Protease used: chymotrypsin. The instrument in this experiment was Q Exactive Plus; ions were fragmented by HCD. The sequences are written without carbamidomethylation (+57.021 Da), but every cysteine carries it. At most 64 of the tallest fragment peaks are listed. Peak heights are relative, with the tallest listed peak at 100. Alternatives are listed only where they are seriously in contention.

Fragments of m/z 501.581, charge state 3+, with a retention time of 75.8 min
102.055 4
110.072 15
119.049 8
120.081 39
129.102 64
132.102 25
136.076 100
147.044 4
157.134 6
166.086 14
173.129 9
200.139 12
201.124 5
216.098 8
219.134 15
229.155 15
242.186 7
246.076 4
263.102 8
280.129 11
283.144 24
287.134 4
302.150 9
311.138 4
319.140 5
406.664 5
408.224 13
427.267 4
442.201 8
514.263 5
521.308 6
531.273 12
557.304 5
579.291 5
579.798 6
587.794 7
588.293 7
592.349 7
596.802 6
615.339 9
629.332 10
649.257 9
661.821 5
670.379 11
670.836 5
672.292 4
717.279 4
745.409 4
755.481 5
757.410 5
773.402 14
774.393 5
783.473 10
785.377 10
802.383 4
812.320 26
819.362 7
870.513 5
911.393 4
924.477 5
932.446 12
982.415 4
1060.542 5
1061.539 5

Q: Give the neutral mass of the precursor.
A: Using (m/z − 1.00728) × 3, the mass is 1501.721 Da.

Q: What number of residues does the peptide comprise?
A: Length: 12 residues.

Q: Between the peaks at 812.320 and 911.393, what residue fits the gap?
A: The residue matching the gap of 99.073 is valine (V), residue mass 99.068.

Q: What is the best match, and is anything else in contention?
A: YFDRDDVALKNF
Conf.: 99%
Runners-up: none

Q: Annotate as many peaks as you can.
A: 136.076 = Y immonium | 120.081 = F immonium | 812.320 = b6+ | 283.144 = a2+ | 166.086 = y1+ | 408.224 = y3+ | 280.129 = y2+ | 263.102 = y2-NH3+ | 242.186 = internal LK | 588.293 = y10-NH3++ | 587.794 = y10-H2O++ | 592.349 = y5+ | 596.802 = y10++ | 521.308 = y4+ | 1061.539 = y9-NH3+ M+1 | 406.664 = b6++ | 661.821 = y11-NH3++ | 1060.542 = y9-NH3+ | 427.267 = internal ALKN | 911.393 = b7+ | 311.138 = b2+

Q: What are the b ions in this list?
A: b2, b6 and b7.

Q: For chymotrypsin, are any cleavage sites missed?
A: Cleavage was missed after Y1, F2 and L9, for a total of 3.

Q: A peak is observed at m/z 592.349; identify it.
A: m/z 592.349 is labelled y5+, which refers to the last 5 residues (ALKNF), charge 1+.